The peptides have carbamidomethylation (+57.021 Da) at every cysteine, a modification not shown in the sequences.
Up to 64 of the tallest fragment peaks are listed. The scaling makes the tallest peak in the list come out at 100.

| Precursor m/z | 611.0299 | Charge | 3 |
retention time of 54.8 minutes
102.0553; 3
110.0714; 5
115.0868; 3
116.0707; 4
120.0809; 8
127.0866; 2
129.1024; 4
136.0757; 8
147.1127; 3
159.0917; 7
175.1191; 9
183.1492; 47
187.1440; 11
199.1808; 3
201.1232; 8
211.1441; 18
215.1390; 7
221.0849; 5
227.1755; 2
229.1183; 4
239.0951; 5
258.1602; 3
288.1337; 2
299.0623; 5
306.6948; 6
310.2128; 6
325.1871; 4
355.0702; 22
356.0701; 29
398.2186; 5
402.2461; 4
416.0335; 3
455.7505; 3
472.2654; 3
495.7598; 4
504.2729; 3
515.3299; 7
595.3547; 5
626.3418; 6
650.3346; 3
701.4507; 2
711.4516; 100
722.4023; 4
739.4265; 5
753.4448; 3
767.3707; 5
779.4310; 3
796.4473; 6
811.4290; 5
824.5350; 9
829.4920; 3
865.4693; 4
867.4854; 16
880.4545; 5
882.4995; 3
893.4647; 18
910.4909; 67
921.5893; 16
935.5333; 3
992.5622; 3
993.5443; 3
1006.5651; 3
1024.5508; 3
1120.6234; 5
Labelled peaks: y1 (175.1191), y3 (402.2461), y4 (515.3299), y5^2+ (306.6948), y6 (711.4516), y7 (824.5350), y8 (921.5893), b5 (626.3418), b6 (739.4265), b7 (796.4473), b8 (910.4909), b8^2+ (455.7505), b9^2+ (504.2729), b10 (1120.6234), y5-NH3 (595.3547), b6-NH3 (722.4023), b8-NH3 (893.4647), b9-NH3^2+ (495.7598), a8 (882.4995), int. PI-CO (183.1492), int. PI (211.1441), int. PIV (310.2128), int. NPI (325.1871), imm H (110.0714), imm F (120.0809)
Suggested sequence: [Carbamyl]-FLHGKLGNPIVPLNIR (0.98)
Modified residues: carbamylation on the N-terminus
Chemical formula: C85H139N25O20
Theoretical neutral mass: 1830.0628 Da
Precursor mass error: +2.8 ppm
Bonds covered: 10 of 15
Taxon: Homo sapiens
Order taken from the database: F1-K5, N14-I15

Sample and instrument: The sample was taken from Homo sapiens. A draft map of the human proteome built by deep proteomic profiling of 30 histologically normal human samples: 17 adult tissues, 7 fetal tissues and 6 purified primary blood cell types. Each sample was fractionated at protein level (SDS-PAGE gel) or peptide level (basic reversed-phase), and each fraction was analysed by high-resolution LC-MS/MS on two Orbitrap instruments. Experimental condition: clinical group: histologically normal; time: adult; material: CD4+ T cells; extract: SDS-PAGE gel protein fractionation; method: gel fractionation, LTQ Orbitrap Velos; fraction: 40. Protease for the digest: trypsin. Fragmentation method: HCD.